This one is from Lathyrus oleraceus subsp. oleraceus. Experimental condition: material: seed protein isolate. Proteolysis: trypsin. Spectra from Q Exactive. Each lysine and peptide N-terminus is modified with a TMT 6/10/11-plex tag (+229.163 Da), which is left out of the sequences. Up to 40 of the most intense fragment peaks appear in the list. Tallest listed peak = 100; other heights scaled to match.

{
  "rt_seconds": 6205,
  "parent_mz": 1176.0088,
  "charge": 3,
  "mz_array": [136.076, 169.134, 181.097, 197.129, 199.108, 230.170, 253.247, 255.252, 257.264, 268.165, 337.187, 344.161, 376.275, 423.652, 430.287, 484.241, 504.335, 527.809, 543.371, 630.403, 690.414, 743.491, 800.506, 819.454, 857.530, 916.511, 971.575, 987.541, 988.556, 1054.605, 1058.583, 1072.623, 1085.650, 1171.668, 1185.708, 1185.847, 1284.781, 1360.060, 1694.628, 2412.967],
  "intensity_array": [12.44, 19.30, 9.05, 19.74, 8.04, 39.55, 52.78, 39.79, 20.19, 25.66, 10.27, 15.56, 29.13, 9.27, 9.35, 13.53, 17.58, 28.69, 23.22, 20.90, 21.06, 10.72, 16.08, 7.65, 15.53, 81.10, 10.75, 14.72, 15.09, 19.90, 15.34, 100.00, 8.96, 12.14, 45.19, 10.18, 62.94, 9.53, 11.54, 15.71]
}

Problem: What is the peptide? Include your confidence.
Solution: LSISLGGNTIVPVASELLPTYLAAPEWQK (prob. 0.99)

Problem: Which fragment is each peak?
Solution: 376.275 (y1) | 504.335 (y2) | 690.414 (y3) | 819.454 (y4) | 916.511 (y5) | 987.541 (y6) | 1058.583 (y7) | 1171.668 (y8) | 430.287 (b2) | 543.371 (b3) | 630.403 (b4) | 743.491 (b5) | 800.506 (b6) | 857.530 (b7) | 971.575 (b8) | 1072.623 (b9) | 1185.708 (b10) | 1284.781 (b11) | 1054.605 (b9-H2O) | 169.134 (internal-VP-CO) | 181.097 (internal-PT-H2O) | 197.129 (internal-VP) | 199.108 (internal-PT) | 268.165 (internal-PVA) | 484.241 (internal-PVASE) | 136.076 (imm Y) | 230.170 (tag ion)

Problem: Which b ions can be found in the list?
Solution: b2, b3, b4, b5, b6, b7, b8, b9, b10 and b11.

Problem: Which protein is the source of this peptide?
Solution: TOG domain-containing protein (KIW84_032975, A0A9D4XZF7, Pisum sativum), residues 367 to 395.

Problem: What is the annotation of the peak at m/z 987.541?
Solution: The annotation at m/z 987.541 is y6, which stands for the last 6 residues (APEWQK), charge 1+.